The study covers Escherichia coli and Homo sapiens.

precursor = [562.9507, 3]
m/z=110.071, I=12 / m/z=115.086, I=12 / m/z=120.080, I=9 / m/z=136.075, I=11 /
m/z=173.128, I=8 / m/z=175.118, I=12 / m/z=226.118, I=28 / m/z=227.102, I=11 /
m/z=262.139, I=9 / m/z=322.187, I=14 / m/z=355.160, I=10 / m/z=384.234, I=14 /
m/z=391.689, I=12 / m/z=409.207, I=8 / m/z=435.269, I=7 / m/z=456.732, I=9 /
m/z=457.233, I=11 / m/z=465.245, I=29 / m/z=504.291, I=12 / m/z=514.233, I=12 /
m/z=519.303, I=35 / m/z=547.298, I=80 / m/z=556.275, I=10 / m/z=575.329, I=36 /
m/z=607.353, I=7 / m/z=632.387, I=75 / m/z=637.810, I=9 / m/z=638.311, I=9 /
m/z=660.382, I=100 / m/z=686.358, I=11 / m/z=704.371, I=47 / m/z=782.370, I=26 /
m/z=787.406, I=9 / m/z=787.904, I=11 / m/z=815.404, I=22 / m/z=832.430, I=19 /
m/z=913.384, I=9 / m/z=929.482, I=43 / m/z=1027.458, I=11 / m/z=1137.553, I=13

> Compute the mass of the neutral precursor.
The expression (m/z − 1.00728) × 3 evaluates to 1685.830 Da.

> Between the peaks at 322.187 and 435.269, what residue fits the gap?
The distance between the peaks is 113.082, which fits the residue mass of leucine or isoleucine (L/I), 113.084.

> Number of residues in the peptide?
Residues: 14.

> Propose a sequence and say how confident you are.
RGIGYLPQEAS[+79.9663]IFR, probability 0.99

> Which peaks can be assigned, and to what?
b6 at 660.38, b5 at 547.30, a6 at 632.39, y6-98 at 704.37, y8-98 at 929.48, y5-98 at 575.33, a5 at 519.30, y8-98^2+ at 465.25, internal PQ at 226.12, y7-98 at 832.43, y2 at 322.19, b4 at 384.23, y4-98 at 504.29, y1 at 175.12, y8^2+ at 514.23, immonium Y at 136.08, y8 at 1027.46, internal PQE at 355.16, y7-17 at 913.38, immonium F at 120.08, y3 at 435.27

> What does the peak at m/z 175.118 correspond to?
The peak at m/z 175.118 is assigned to y1, which represents the last residue (R), charge 1+.

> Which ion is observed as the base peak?
That's b6 at m/z 660.382, in other words the first 6 residues (RGIGYL), charge 1+.

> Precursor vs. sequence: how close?
Error +0.7 ppm vs. calculated m/z 562.9503.

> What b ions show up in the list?
b4, b5 and b6.